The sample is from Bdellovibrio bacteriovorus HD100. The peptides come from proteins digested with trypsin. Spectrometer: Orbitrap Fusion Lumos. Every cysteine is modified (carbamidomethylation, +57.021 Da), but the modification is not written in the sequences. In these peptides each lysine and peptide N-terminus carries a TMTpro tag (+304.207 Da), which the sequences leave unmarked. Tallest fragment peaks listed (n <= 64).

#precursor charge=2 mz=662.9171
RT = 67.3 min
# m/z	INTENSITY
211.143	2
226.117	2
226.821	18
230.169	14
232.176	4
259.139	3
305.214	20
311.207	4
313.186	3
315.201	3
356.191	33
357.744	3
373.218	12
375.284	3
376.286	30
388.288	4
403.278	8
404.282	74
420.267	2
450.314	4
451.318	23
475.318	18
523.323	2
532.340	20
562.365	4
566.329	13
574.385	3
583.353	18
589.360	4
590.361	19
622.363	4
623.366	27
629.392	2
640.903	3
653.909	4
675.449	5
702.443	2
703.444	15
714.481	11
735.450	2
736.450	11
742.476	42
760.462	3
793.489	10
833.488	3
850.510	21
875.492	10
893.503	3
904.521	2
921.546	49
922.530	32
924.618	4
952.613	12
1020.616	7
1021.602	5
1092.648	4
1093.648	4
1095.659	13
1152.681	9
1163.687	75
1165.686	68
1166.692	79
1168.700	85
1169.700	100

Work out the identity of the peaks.
y3 (373.22); y5 (583.35); y7 (793.49); y8 (850.51); y9 (921.55); b1 (404.28); b2 (475.32); b3 (532.34); b4 (629.39); b5 (742.48); b7 (952.61); y2-NH3 (259.14); y3-NH3 (356.19); y5-NH3 (566.33); y8-NH3 (833.49); y9-NH3 (904.52); a1 (376.29); a5 (714.48); a7 (924.62); precursor-H2O++ (653.91); int(AGP) (226.12); tag ion (305.21)

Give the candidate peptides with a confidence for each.
VAGPIPLPTR
Assignment confidence: confident, 99%

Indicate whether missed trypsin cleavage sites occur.
Count: 0.

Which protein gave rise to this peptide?
Small ribosomal subunit protein uS10 (rpsJ, Q6MJ14), residues 36 to 45.

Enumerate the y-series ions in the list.
y3, y5, y7, y8 and y9.